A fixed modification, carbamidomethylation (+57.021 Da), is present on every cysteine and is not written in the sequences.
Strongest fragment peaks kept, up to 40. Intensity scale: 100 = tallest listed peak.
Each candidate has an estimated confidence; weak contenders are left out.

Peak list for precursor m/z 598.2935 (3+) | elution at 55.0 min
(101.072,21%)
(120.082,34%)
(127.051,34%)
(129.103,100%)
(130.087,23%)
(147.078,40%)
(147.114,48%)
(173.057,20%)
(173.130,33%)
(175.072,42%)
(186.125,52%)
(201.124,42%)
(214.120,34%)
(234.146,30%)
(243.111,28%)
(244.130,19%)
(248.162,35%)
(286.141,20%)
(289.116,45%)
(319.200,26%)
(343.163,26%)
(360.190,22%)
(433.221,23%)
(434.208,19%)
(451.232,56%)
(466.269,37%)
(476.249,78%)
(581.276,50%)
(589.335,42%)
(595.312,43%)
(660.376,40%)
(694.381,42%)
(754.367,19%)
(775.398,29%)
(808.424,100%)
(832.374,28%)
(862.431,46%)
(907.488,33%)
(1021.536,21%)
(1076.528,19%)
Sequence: GDLTSDKDVSDAINQSK
Estimated probability: 99%
Could also be: n/a
PTMs: none; Formula: C72H121N21O32; Monoisotopic mass: 1791.8487 Da; Precursor error: +5.6 ppm; Share of listed intensity explained: 38%; Species: Candida albicans; Measured neutral mass: 1791.859 Da
Interpreted peaks: 147.11 = y1, 234.15 = y2, 476.25 = y4, 589.34 = y5, 660.38 = y6, 775.40 = y7, 862.43 = y8, 1076.53 = y10, 754.37 = y14^2+, 173.06 = b2, 286.14 = b3, 832.37 = b8, 129.10 = y1-18, 130.09 = y1-17, 101.07 = immonium Q
Another precursor seems to contribute: SSNVNVEFATK [z=2] - 175.07 = b2, 248.16 = y2, 289.12 = b3, 319.20 = y3, 466.27 = y4, 595.31 = y5, 694.38 = y6, 808.42 = y7, 907.49 = y8, 1021.54 = y9

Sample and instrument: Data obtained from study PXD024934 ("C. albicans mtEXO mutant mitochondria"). The sample analysed here came from Candida albicans. The sample: material: isolated mitochondria; extract: FASP trypsin digest. Peptides were produced with trypsin as the protease. The peptide ions were fragmented by HCD; the mass spectrometer was LTQ Orbitrap Elite.